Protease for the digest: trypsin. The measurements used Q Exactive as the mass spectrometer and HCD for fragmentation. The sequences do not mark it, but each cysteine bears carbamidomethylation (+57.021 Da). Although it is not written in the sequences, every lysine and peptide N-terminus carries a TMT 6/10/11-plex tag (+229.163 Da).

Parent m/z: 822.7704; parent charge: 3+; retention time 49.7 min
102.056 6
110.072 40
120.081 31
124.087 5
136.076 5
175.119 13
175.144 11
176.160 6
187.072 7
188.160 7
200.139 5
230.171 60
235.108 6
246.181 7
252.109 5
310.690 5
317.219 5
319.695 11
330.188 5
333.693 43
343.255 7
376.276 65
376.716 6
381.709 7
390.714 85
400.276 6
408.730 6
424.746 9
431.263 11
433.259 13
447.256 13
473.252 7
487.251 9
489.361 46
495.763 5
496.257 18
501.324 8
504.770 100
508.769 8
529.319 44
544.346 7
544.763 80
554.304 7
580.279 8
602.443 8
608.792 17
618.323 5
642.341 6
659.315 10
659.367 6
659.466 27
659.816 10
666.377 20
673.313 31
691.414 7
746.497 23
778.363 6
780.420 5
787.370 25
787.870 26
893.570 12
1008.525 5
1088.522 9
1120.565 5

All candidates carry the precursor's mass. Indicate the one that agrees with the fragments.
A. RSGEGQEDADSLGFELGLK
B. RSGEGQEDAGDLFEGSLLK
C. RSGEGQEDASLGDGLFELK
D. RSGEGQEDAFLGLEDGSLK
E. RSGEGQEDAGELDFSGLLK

E; RSGEGQEDAGELDFSGLLK.

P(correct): 0.99
Peak annotations:
- 102.056: Imm-E
- 120.081: Imm-F
- 230.171: whole tag
- 330.188: b4^2
- 376.276: y1
- 487.251: b7^2
- 489.361: y2
- 544.763: b8^2
- 580.279: b9^2
- 602.443: y3
- 608.792: b10^2
- 642.341: b4-NH3
- 659.367: b4
- 659.466: y4
- 673.313: b11^2
- 746.497: y5
- 778.363: b13-H2O^2
- 787.370: b13^2
- 787.870: b13^2 isotope
- 893.570: y6
- 1088.522: b8